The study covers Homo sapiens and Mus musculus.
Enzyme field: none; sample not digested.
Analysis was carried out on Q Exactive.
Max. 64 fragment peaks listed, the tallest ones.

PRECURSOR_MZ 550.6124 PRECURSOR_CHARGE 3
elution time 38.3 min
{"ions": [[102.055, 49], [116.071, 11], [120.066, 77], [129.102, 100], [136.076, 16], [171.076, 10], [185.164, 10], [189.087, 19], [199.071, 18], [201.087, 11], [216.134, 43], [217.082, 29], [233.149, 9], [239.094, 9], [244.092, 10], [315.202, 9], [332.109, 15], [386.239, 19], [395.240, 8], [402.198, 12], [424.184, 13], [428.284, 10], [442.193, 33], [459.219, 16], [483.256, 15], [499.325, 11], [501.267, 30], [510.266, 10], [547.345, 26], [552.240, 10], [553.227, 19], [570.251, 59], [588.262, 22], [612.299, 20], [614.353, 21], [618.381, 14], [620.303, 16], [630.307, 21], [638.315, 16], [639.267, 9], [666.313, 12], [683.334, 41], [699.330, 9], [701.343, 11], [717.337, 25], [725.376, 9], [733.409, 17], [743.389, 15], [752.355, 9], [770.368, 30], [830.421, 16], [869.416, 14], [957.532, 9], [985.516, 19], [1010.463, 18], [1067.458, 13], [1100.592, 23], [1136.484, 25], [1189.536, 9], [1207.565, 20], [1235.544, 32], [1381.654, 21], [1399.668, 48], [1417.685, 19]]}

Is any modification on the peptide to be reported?
None.

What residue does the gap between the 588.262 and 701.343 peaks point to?
A residue mass of 113.084, that of leucine or isoleucine (L/I), matches the observed gap of 113.081.

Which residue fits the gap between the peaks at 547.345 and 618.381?
Gap: 71.036 | Match: alanine (A) | Residue mass: 71.037

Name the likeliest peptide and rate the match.
ESKDQLSEDASKVIT
Estimated confidence: secure

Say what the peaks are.
y1+ +T = 120.066 | y2+ +I = 233.149 | y5+ +SKV = 547.345 | y6+ +A = 618.381 | y7+ +D = 733.409 | b2+ +ES = 217.082 | b5+ +KDQ = 588.262 | b6+ +L = 701.343 | b8++ +SE = 459.219 | b10++ +DA = 552.240 | b13+ +SKV = 1417.685 | b2-H2O+ = 199.071 | b4-H2O+ = 442.193 | b5-H2O+ = 570.251 | b6-H2O+ = 683.334 | b7-H2O+ = 770.368 | b13-H2O+ = 1399.668 | a1+ = 102.055 | a2+ = 189.087 | int(SK) = 216.134 | int(DQ) = 244.092 | int(SKV) = 315.202 | int(SED) = 332.109 | int(ASKV) = 386.239 | int(DASK) = 402.198 | int(SKVI) = 428.284

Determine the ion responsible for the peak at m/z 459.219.
mz=459.219; ion=b8++; description=the first 8 residues (ESKDQLSE), charge 2+